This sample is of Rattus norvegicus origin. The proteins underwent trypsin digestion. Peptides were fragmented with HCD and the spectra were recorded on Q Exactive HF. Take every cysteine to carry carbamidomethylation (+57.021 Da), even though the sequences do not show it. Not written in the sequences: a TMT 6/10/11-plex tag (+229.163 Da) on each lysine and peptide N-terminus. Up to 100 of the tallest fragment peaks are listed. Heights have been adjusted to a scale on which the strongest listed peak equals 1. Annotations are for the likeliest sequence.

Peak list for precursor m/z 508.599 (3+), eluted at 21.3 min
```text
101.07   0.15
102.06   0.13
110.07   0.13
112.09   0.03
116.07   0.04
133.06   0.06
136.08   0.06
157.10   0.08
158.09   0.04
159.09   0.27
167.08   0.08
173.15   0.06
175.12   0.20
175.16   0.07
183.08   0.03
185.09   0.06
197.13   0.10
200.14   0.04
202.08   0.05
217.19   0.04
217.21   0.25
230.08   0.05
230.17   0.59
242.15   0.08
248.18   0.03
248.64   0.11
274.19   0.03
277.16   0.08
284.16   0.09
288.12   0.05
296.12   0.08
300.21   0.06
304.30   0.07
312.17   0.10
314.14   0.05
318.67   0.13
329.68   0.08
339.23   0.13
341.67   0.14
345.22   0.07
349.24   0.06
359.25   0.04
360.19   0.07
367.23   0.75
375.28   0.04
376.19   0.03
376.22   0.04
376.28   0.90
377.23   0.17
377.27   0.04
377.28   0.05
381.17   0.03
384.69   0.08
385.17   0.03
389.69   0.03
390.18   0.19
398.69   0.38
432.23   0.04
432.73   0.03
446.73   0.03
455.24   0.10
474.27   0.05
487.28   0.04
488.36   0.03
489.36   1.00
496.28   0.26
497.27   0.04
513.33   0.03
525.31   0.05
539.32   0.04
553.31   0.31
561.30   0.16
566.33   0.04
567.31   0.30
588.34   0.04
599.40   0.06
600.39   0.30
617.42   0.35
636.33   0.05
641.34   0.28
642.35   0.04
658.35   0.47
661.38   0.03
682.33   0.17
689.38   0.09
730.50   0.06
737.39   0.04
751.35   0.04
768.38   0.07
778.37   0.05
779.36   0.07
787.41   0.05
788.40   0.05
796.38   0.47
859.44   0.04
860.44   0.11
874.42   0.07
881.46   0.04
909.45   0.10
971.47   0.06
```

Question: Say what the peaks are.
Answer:
- immonium E, 102.06
- immonium H, 110.07
- immonium R-NH3, 112.09
- y1-NH3, 158.09
- immonium W, 159.09
- y1, 175.12
- whole tag, 230.17
- y2, 274.19
- b2++, 277.16
- internal-SEA, 288.12
- internal-PSE-H2O, 296.12
- internal-PSE, 314.14
- y6++, 329.68
- a1, 339.23
- y3, 345.22
- b4-H2O++, 360.19
- b1, 367.23
- internal-PSEA, 385.17
- y4, 474.27
- a2, 525.31
- b2, 553.31
- y5, 561.30
- y6, 658.35
- b4, 737.39
- y8, 874.42

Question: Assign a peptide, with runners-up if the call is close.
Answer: HWPSEPSEAVR
ID confidence: secure, 99%

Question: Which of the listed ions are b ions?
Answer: b1, b2 and b4.